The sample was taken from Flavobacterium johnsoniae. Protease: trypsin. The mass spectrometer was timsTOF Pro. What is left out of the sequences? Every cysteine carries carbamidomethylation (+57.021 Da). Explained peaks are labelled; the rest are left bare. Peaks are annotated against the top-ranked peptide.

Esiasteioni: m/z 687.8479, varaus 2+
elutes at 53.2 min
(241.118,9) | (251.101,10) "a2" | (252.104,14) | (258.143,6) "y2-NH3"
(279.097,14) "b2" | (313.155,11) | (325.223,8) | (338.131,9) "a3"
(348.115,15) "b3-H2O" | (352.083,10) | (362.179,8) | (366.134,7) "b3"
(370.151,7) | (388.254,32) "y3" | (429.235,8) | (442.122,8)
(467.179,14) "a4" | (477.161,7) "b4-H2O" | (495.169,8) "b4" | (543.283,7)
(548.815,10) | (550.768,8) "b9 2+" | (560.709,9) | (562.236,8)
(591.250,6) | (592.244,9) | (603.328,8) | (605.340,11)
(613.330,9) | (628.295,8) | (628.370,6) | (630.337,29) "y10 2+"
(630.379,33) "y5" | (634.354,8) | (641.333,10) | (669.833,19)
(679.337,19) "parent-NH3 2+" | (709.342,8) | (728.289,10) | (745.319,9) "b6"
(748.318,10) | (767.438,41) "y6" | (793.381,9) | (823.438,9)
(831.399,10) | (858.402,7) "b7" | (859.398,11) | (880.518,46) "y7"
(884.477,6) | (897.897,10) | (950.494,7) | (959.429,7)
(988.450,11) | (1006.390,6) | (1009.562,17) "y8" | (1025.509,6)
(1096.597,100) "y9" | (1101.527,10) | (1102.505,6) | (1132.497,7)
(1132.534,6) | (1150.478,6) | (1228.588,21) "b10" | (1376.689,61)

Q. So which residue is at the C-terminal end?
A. Lysine, written K.

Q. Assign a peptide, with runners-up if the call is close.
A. DYSELHLELQK (almost certain)

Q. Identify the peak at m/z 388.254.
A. Ion y3 is the peak at m/z 388.254: the last 3 residues (LQK), charge 1+.